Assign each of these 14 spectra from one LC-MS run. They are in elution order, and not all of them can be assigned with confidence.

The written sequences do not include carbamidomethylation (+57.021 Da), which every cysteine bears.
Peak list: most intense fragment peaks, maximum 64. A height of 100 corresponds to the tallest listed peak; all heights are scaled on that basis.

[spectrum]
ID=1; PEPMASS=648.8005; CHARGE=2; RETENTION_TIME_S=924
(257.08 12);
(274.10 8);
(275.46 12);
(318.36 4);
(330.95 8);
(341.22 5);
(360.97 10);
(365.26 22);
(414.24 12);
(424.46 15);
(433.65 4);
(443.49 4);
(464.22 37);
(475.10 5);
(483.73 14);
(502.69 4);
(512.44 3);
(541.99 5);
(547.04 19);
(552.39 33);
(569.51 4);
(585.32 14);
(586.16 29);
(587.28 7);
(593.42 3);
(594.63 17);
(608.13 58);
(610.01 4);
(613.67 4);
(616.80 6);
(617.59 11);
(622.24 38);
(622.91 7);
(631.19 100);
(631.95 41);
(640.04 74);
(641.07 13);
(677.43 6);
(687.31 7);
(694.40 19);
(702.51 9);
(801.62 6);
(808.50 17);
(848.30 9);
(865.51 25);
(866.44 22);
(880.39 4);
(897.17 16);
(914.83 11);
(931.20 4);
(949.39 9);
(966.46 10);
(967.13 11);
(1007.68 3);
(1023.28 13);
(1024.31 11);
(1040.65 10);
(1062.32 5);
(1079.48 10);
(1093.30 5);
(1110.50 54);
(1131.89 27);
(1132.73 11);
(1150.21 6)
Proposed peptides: {"WSGTGNTEVM(+15.99)AK": "high"}
Specificity: one end was not made by the enzyme
Annotation: 365.26 [y3] | 464.22 [y4] | 593.42 [y5] | 694.40 [y6] | 808.50 [y7] | 865.51 [y8] | 966.46 [y9] | 483.73 [y9²⁺] | 1023.28 [y10] | 512.44 [y10²⁺] | 1110.50 [y11] | 274.10 [b2] | 330.95 [b3] | 1079.48 [b10] | 677.43 [y6-NH3] | 949.39 [y9-NH3] | 414.24 [b4-H2O] | 585.32 [b6-H2O] | 586.16 [b6-NH3] | 687.31 [b7-NH3] | 640.04 [prec-H2O²⁺] | 587.28 [b6-NH3 13C]

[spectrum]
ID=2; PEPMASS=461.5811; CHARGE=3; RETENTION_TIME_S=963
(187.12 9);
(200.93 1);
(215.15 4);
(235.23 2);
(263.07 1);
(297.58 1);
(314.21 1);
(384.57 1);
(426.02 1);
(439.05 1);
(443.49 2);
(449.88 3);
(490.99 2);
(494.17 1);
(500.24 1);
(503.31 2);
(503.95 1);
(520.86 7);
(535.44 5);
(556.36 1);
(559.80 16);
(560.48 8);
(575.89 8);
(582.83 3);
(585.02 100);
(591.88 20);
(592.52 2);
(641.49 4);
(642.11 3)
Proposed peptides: {"TLGATPSKAEIASH": "medium"}
Annotation: 520.86 [y10²⁺] | 585.02 [y12²⁺] | 641.49 [y13²⁺] | 215.15 [b2] | 535.44 [b11²⁺] | 575.89 [y12-H2O²⁺] | 187.12 [a2]

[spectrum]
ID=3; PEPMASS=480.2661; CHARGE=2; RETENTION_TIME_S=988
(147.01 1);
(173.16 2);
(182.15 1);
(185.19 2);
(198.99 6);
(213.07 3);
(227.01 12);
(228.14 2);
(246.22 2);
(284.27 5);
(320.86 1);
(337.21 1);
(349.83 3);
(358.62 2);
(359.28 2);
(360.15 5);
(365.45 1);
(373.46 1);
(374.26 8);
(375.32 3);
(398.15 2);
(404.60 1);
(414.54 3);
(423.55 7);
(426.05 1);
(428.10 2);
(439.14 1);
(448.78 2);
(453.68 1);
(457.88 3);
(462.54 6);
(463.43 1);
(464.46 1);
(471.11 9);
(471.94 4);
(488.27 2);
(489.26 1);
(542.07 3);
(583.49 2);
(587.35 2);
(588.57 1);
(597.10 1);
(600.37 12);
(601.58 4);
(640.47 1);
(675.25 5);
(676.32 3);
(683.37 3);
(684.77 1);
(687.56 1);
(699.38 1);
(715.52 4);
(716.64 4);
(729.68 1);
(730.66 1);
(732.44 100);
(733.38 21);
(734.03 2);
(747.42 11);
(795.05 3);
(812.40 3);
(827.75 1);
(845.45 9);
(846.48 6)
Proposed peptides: {"ILGNGEVEK via the M+1 peak": "high"}
Annotation: 675.25 [y6] | 732.44 [y7] | 845.45 [y8] | 227.01 [b2] | 284.27 [b3] | 398.15 [b4] | 683.37 [b7] | 812.40 [b8] | 676.32 [y6 13C] | 733.38 [y7 13C] | 846.48 [y8 13C]

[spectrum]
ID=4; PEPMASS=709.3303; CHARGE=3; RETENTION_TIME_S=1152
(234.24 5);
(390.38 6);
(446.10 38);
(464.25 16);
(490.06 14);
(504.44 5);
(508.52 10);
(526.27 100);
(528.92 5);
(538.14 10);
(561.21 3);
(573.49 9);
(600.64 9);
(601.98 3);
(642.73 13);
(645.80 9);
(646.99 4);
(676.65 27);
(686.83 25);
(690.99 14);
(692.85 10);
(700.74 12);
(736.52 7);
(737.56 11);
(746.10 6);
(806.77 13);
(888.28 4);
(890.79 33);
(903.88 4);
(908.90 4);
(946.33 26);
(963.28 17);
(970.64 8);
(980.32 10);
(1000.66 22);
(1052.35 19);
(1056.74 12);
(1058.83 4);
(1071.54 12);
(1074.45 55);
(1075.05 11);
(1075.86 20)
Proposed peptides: {"QVM(+15.99)SSMSAAAAPSPAACGTVSK via the M+1 peak": "low", "QVMSSM(+15.99)SAAAAPSPAACGTVSK via the M+1 peak": "very low"}
The peaks do not settle the modification site.
Annotation (first sequence): 234.24 [y2] | 1074.45 [y11] | 538.14 [y11²⁺] | 573.49 [y12²⁺] | 980.32 [b10] | 526.27 [b11²⁺] | 946.33 [b20²⁺] | 528.92 [y11-H2O²⁺] | 963.28 [b10-NH3]

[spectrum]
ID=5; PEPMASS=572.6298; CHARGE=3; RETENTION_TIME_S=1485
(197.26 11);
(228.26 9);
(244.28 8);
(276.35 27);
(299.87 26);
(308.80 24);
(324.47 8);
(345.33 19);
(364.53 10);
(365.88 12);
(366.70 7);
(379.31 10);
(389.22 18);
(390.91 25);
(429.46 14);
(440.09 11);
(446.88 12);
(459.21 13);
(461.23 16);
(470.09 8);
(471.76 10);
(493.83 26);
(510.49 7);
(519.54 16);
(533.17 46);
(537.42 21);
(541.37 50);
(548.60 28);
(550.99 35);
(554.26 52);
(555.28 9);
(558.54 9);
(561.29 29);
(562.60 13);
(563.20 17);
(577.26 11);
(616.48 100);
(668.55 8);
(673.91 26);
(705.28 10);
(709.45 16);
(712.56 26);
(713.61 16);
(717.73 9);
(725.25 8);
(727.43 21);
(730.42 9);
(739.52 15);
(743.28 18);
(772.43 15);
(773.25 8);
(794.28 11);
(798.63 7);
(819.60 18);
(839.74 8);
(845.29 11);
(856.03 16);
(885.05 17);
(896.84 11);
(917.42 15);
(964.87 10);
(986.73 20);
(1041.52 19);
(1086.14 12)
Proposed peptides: {"KVAQMVDITNPQDTR": "high"}
Specificity: one end was not made by the enzyme
Annotation: 276.35 [y2] | 519.54 [y4] | 616.48 [y5] | 730.42 [y6] | 365.88 [y6²⁺] | 709.45 [y12²⁺] | 228.26 [b2] | 558.54 [b5] | 772.43 [b7] | 986.73 [b9] | 493.83 [b9²⁺] | 550.99 [b10²⁺] | 541.37 [b5-NH3] | 773.25 [b7 13C]

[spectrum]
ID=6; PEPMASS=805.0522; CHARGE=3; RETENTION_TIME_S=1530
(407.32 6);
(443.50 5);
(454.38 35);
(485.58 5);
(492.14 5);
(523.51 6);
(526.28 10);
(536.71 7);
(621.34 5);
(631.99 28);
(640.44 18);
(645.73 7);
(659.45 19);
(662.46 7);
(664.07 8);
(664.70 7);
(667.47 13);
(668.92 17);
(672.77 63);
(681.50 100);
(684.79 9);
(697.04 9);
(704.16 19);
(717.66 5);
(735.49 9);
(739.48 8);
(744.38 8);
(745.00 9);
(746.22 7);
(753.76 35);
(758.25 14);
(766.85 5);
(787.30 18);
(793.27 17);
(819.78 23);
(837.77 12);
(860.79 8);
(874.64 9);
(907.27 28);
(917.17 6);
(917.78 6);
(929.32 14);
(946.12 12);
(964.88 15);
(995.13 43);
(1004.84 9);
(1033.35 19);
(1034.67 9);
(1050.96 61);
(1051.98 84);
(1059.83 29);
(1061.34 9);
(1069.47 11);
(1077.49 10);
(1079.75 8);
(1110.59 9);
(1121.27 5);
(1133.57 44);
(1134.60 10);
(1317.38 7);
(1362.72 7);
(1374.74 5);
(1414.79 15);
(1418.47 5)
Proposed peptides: {"HVGEIEGANGIGQVGSPACGDIM(+15.99)K via the M+1 peak": "high"}
Annotation: 526.28 [y10²⁺] | 874.64 [y18²⁺] | 995.13 [y20²⁺] | 793.27 [b8] | 1077.49 [b11] | 631.99 [b13²⁺] | 681.50 [b14²⁺] | 1418.47 [b15] | 837.77 [b18²⁺] | 917.78 [b19²⁺] | 946.12 [b20²⁺] | 1133.57 [b23²⁺] | 1033.35 [y10-H2O] | 704.16 [b7-H2O] | 454.38 [b9²⁺ or y8²⁺] | 672.77 [b14-H2O²⁺ or b14-NH3²⁺] | 744.38 [b16-H2O²⁺ or y15-H2O²⁺] | 753.76 [y15²⁺ or b16²⁺] | 907.27 [y8 or b9] | 1050.96 [b22-H2O²⁺ or y21-H2O²⁺] | 1059.83 [y21²⁺ or b22²⁺]

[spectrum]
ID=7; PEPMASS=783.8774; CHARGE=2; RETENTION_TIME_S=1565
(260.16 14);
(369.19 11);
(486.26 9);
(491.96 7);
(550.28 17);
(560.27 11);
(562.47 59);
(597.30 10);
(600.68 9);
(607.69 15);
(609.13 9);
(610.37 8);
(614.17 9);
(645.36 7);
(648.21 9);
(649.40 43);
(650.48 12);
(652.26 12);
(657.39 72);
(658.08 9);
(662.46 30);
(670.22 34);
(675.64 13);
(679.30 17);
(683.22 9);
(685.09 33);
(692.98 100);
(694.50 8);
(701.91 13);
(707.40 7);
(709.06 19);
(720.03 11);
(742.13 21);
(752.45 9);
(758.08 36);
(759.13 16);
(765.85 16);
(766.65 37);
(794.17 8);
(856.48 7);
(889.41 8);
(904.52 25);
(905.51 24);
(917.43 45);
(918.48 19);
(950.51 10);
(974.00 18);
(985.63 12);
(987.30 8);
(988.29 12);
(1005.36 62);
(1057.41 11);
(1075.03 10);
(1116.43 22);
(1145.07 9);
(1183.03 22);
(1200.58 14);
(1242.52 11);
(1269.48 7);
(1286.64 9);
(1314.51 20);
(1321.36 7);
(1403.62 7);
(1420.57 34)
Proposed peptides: {"NGYQVTIEGGNSTVQ": "very low"}
Annotation: 662.46 [y7] | 904.52 [y9] | 1005.36 [y10] | 562.47 [b5] | 1420.57 [b14] | 1116.43 [b11-NH3] | 1403.62 [b14-NH3]

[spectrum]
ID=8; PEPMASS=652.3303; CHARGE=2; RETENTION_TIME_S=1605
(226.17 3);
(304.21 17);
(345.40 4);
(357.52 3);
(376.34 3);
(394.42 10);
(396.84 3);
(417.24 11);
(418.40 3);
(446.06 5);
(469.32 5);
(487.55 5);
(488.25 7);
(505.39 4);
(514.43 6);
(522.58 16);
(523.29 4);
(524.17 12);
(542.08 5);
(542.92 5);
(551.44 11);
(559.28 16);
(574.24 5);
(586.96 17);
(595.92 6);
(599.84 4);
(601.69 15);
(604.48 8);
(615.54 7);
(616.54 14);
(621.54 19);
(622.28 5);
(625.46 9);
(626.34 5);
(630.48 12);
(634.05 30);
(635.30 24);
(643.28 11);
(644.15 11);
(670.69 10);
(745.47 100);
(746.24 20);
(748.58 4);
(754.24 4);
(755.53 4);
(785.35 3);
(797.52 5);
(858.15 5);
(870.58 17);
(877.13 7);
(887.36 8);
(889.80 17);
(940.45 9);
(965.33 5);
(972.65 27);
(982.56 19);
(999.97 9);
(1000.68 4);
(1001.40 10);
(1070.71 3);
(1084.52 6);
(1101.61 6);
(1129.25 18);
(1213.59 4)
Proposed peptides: {"TTENIEQAIER": "high"}
Specificity: one end was not made by the enzyme
Annotation: 417.24 [y3] | 488.25 [y4] | 616.54 [y5] | 745.47 [y6] | 972.65 [y8] | 551.44 [y9²⁺] | 559.28 [b5] | 887.36 [b8] | 1000.68 [b9] | 1084.52 [y9-NH3] | 982.56 [b9-H2O] | 304.21 [y2 or a3] | 643.28 [prec-H2O²⁺] | 418.40 [y3 13C]

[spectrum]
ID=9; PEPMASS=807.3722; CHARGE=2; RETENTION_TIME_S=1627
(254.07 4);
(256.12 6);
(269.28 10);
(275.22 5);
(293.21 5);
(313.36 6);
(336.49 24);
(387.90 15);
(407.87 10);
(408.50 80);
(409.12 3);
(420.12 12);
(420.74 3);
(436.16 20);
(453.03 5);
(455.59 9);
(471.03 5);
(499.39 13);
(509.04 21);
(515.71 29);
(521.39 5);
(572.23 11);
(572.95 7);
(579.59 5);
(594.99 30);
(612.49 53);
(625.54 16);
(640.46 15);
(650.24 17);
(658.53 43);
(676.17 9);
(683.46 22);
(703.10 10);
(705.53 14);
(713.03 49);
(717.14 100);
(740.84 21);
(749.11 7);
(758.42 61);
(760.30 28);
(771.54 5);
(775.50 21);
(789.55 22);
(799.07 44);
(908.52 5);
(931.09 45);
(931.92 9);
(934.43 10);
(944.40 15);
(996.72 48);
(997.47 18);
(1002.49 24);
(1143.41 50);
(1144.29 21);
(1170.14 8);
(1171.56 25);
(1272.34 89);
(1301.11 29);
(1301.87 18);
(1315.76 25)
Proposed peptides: {"KAIADIAGNAAM(+15.99)ECY": "high"}
Specificity: one end was not made by the enzyme
Annotation: 471.03 [y3] | 760.30 [y6] | 931.09 [y8] | 1002.49 [y9] | 313.36 [b3] | 499.39 [b5] | 612.49 [b6] | 683.46 [b7] | 996.72 [b11] | 1143.41 [b12] | 717.14 [b14²⁺] | 453.03 [y3-H2O] | 908.52 [b10-NH3] | 931.92 [y8 13C] | 1144.29 [b12 13C]

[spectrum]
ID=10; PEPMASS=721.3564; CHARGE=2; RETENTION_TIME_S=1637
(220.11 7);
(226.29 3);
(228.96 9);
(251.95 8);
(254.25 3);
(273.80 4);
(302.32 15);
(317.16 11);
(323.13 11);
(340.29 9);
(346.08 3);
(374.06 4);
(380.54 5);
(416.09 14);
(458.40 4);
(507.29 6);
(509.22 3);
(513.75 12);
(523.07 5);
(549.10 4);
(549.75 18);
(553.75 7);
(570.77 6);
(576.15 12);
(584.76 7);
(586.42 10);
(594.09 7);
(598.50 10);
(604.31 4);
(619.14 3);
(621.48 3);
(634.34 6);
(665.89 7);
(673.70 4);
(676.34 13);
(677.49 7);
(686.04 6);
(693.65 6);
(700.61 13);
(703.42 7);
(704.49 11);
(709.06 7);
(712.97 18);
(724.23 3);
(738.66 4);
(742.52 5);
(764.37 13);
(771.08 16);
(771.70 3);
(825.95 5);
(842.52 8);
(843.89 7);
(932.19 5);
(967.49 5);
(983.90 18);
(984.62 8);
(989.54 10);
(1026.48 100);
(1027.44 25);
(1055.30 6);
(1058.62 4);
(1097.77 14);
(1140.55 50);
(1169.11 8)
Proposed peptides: {"AAMAAPSAANQRPW": "high"}
Specificity: one end was not made by the enzyme
Annotation: 302.32 [y2] | 458.40 [y3] | 586.42 [y4] | 700.61 [y5] | 842.52 [y7] | 1026.48 [y9] | 1097.77 [y10] | 549.75 [y10²⁺] | 686.04 [y13²⁺] | 416.09 [b5] | 742.52 [b9] | 984.62 [b11] | 1140.55 [b12] | 967.49 [b11-NH3] | 317.16 [a4] | 1027.44 [y9 13C]

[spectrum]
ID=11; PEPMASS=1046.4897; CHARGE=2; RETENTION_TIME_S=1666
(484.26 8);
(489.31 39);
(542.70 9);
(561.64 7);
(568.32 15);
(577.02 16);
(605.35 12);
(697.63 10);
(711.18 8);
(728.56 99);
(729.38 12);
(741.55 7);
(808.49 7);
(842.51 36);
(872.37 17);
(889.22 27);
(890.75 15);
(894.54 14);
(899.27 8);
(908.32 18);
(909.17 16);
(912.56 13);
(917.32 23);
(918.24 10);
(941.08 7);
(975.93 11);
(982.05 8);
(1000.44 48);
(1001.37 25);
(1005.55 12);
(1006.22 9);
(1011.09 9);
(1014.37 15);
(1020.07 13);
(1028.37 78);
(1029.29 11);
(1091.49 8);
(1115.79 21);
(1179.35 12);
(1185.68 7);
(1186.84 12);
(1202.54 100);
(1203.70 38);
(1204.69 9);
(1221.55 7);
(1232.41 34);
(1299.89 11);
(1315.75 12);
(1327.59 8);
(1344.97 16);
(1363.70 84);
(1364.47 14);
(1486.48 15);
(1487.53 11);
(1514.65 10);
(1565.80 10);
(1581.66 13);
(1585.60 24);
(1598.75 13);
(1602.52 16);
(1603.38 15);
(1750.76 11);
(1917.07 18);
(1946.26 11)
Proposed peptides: {"AWAM(+15.99)ENGISDGTNPAASINR via the M+1 peak": "fairly high", "AW(+15.99)AMENGISDGTNPAASINR via the M+1 peak": "very low"}
The peaks do not settle the modification site.
Annotation (first sequence): 489.31 [y4] | 728.56 [y7] | 842.51 [y8] | 1000.44 [y10] | 1115.79 [y11] | 1202.54 [y12] | 1315.75 [y13] | 808.49 [y16²⁺] | 605.35 [b5] | 889.22 [b8] | 1091.49 [b10] | 1363.70 [b13] | 1602.52 [b16] | 1917.07 [b19] | 1185.68 [y12-NH3] | 1598.75 [y16-NH3] | 872.37 [b8-NH3] | 1514.65 [b15-NH3] | 1585.60 [b16-NH3] | 1221.55 [a12] | 729.38 [y7 13C] | 1001.37 [y10 13C] | 1203.70 [y12 13C] | 1603.38 [b16 13C]

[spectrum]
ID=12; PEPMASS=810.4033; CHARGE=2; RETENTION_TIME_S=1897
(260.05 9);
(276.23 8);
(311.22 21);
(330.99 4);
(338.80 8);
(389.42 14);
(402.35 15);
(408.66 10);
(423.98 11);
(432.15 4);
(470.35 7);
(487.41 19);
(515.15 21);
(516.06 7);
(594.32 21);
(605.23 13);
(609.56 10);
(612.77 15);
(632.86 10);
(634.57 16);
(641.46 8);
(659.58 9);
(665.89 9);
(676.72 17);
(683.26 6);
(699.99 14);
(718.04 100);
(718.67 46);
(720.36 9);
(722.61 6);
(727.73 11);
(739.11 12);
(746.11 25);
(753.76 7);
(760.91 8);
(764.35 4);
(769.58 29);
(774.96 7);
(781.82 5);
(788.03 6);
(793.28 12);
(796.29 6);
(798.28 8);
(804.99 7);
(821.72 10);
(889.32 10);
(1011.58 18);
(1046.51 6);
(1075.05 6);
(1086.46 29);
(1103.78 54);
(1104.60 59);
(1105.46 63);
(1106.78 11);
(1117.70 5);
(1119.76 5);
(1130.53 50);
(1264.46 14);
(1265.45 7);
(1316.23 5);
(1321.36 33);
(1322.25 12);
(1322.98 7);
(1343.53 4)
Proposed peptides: {"IALGCPAMEGETLEK via the M+1 peak": "high"}
Annotation: 276.23 [y2] | 389.42 [y3] | 1104.60 [y10] | 1264.46 [y11] | 632.86 [y11²⁺] | 1321.36 [y12] | 718.04 [y13²⁺] | 753.76 [y14²⁺] | 515.15 [b5] | 683.26 [b7] | 1343.53 [b13] | 594.32 [b6-H2O] | 796.29 [b8-H2O] | 487.41 [a5] | 516.06 [b5 13C] | 1265.45 [y11 13C] | 1322.25 [y12 13C]

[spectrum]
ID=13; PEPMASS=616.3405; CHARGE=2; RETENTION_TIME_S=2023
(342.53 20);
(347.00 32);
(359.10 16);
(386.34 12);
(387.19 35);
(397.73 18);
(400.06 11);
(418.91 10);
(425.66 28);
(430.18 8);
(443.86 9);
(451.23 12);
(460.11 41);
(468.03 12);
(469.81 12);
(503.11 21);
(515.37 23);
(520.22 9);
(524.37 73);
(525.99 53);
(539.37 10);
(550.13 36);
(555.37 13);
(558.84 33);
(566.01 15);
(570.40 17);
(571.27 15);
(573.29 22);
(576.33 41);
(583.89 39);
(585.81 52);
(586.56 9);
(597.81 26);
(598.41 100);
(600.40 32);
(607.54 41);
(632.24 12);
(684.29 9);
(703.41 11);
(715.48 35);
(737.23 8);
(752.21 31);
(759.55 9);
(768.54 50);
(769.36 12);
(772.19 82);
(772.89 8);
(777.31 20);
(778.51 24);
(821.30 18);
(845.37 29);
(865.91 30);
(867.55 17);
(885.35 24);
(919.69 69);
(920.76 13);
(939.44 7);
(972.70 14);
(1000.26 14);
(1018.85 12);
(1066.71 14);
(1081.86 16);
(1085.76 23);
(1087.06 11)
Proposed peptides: {"ALQFGDGPVSIK": "high"}
Specificity: one end was not made by the enzyme
Annotation: 347.00 [y3] | 600.40 [y6] | 715.48 [y7] | 772.19 [y8] | 919.69 [y9] | 524.37 [y10²⁺] | 460.11 [b4] | 632.24 [b6] | 885.35 [b9] | 607.54 [prec-H2O²⁺] | 920.76 [y9 13C]

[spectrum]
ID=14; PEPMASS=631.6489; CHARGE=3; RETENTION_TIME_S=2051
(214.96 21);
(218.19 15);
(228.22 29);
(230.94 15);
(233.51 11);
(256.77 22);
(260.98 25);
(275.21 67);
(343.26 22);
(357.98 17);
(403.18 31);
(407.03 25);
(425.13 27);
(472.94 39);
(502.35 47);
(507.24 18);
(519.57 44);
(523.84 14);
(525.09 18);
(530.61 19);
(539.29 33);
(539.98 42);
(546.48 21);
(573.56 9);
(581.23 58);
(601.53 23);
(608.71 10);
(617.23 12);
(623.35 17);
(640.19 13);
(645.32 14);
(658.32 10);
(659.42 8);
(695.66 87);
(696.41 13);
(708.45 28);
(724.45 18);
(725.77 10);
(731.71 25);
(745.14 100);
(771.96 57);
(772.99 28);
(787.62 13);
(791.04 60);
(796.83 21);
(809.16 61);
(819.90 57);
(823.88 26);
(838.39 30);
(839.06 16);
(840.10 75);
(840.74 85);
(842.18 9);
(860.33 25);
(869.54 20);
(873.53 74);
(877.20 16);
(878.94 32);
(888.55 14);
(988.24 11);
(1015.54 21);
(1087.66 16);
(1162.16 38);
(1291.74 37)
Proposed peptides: {"TLEEGQEVEFEVVQGAK via the M+1 peak": "high"}
Annotation: 218.19 [y2] | 275.21 [y3] | 403.18 [y4] | 502.35 [y5] | 601.53 [y6] | 214.96 [b2] | 658.32 [b6] | 1015.54 [b9] | 1291.74 [b11] | 695.66 [b12²⁺] | 745.14 [b13²⁺] | 809.16 [b14²⁺] | 838.39 [b15²⁺] | 873.53 [b16²⁺]

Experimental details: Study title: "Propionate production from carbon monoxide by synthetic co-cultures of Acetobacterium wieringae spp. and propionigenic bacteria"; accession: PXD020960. The study's record names Acetobacterium wieringae and Anaerotignum neopropionicum DSM 3847. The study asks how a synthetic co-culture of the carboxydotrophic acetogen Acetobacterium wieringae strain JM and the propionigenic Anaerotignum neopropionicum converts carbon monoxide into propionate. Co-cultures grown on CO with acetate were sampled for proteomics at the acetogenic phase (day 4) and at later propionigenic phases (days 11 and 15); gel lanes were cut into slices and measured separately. Proteins were digested with trypsin. MS2 spectra: CID, acquired on LTQ Orbitrap. Fragments were measured at unit resolution, so match them within 0.5 m/z.